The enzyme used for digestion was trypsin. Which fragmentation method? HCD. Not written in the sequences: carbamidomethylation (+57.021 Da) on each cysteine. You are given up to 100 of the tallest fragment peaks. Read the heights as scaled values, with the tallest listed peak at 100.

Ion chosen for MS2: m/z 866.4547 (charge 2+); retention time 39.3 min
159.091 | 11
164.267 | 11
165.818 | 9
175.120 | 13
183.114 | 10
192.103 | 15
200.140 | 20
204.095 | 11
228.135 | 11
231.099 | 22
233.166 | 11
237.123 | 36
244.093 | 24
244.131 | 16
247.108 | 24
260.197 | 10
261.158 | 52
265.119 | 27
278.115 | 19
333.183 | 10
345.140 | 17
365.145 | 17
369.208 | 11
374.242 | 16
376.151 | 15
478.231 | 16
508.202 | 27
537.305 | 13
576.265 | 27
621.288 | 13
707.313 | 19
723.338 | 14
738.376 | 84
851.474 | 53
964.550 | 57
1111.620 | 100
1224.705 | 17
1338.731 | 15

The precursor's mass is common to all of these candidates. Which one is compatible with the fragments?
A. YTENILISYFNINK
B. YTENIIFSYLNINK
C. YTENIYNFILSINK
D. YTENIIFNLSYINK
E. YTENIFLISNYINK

Chosen: E (YTENIFLISNYINK). The b and y ions that match come to 8 for A, 9 for B, 8 for C, 10 for D and 12 for E.

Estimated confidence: 99%
Peak labels: y9 = 1111.620, y6 = 738.376, y8 = 964.550, y7 = 851.474, y2 = 261.158, a2 = 237.123, b2 = 265.119, b4 = 508.202, b2-H2O = 247.108, int EN = 244.093, int TE = 231.099, int NI-CO = 200.140, int NY = 278.115, int SNY = 365.145, y10 = 1224.705, int TEN = 345.140, int ISNY = 478.231, y2-NH3 = 244.131, y3 = 374.242, y11 = 1338.731, b3-H2O = 376.151, b5 = 621.288, y4 = 537.305, int NI = 228.135